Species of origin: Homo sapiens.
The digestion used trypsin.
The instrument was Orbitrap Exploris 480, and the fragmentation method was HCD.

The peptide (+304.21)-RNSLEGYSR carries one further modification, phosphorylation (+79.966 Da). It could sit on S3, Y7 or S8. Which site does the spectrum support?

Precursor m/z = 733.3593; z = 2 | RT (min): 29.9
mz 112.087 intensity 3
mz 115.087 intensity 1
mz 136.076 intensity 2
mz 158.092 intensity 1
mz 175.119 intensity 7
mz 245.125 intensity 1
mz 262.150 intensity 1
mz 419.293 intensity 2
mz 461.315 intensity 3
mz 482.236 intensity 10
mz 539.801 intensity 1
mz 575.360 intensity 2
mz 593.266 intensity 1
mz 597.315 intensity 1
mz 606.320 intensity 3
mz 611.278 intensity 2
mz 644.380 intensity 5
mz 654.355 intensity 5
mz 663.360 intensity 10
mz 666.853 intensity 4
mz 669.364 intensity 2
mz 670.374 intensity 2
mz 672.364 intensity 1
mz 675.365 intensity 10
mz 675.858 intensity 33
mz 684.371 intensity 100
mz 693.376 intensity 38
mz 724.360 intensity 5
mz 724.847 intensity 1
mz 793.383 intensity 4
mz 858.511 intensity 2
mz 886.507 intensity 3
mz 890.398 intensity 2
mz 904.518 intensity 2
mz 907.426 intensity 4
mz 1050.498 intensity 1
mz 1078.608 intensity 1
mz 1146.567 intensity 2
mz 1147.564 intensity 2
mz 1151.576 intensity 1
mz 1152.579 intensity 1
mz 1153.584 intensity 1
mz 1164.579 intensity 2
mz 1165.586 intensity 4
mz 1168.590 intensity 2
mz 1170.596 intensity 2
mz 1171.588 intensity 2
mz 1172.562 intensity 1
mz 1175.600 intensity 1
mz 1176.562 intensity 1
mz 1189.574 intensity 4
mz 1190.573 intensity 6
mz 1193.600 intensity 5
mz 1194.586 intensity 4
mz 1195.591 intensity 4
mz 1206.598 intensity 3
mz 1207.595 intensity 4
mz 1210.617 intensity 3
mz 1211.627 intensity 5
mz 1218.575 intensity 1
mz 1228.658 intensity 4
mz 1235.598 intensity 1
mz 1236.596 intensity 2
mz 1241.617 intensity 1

Ion(s) y4 at 482.236 and y5 at 611.278: match for S3, no match for Y7. ion(s): y2 at 262.150, y4 at 482.236 and y5 at 611.278 | fits: S3 | does not fit: S8. The peptide is (+304.21)-RNS(+79.97)LEGYSR; the site is S3.

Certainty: confident
Annotation: 684.37 precursor-H3PO4++, 482.24 y4, 175.12 y1, 644.38 b3-H3PO4, 724.36 y6, 793.38 y7-H3PO4, 907.43 y8-H3PO4, 112.09 immonium R-NH3, 461.32 b1, 886.51 b5-H3PO4, 575.36 b2, 611.28 y5, 136.08 immonium Y, 245.13 y2-NH3, 593.27 y5-H2O, 262.15 y2, 597.32 b8-H3PO4++, 158.09 y1-NH3, 724.85 precursor-NH3++